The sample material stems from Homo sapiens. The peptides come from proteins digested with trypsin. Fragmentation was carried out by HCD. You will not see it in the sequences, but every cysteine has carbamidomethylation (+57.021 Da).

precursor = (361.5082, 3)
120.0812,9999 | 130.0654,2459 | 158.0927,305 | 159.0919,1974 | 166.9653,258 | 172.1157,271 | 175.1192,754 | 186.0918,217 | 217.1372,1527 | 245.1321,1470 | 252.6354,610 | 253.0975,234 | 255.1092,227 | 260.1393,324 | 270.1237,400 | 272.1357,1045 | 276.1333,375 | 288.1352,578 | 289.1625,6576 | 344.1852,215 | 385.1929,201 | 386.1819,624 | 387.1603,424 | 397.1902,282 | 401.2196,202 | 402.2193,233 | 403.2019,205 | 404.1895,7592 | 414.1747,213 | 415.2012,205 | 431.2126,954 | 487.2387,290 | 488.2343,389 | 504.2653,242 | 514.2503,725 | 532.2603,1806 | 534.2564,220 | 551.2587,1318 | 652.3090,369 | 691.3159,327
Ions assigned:
175.1192 y1 +R
289.1625 y2 +N
404.1895 y3 +D
551.2587 y4 +F
276.1333 y4^2
652.3090 y5 +T
245.1321 b2 +ML
431.2126 b3 +W
532.2603 b4 +T
158.0927 y1-NH3
272.1357 y2-NH3
386.1819 y3-H2O
387.1603 y3-NH3
514.2503 b4-H2O
217.1372 a2
504.2653 a4
260.1393 int. WT-CO
270.1237 int. WT-H2O
288.1352 int. WT
401.2196 int. LWT
120.0812 immonium F
159.0919 immonium W
Sequences that fit: {"MLWTFDNR": "99%"}
Mass error: +1.2 ppm; Matched intensity: 85%; Bond coverage: 6 of 7; Protein match: Ferredoxin-fold anticodon-binding domain-containing protein 1 (FDXACB1, Q9BRP7); Order taken from the database: M1-L2